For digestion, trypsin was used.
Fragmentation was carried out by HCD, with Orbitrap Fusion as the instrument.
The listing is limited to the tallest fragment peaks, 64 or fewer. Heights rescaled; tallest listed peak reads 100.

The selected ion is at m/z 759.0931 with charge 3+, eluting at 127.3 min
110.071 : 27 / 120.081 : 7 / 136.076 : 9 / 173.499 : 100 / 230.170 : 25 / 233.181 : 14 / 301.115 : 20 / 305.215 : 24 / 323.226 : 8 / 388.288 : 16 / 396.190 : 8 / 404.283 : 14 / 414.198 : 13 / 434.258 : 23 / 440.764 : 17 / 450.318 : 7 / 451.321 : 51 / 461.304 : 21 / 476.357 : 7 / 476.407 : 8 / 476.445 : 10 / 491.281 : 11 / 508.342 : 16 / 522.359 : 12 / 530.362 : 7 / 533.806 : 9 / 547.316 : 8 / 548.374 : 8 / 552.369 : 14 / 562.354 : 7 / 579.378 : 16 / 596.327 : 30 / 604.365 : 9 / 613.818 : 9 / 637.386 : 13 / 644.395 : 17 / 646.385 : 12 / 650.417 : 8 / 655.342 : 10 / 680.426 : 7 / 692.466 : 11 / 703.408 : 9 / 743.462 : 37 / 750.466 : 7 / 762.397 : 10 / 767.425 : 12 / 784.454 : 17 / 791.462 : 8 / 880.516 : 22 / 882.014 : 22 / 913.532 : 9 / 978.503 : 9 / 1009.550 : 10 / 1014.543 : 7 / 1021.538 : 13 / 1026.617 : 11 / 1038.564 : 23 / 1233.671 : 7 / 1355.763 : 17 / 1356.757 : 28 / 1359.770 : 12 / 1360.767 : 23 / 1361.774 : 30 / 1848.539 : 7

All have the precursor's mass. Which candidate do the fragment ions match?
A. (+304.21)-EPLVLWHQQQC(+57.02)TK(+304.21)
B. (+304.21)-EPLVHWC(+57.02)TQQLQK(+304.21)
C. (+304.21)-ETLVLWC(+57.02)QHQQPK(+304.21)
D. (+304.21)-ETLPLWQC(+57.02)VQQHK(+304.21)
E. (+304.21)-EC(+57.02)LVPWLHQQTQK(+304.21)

Choice B ((+304.21)-EPLVHWC(+57.02)TQQLQK(+304.21)). b and y ions that find a matching peak: 5 for A, 10 for B, 3 for C, 2 for D and 4 for E.

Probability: 90%
Ion assignments:
451.321	y1
743.462	b4
596.327	y7-H2O²⁺
110.071	Imm-H
305.215	cleaved tag
434.258	b1
880.516	b5
440.764	b5²⁺
644.395	b3
579.378	y2
692.466	y3
655.342	b8-H2O²⁺
613.818	b7²⁺
533.806	b6²⁺
562.354	y2-NH3
Another precursor seems to contribute: (+304.21)-ADLYLEGK(+304.21)/2 at m/z 758.95, with b2 491.281, y2 508.342, b3 604.365, y3 637.386, y4 750.466, b4 767.425, y5 913.532, b6 1009.550, y6 1026.617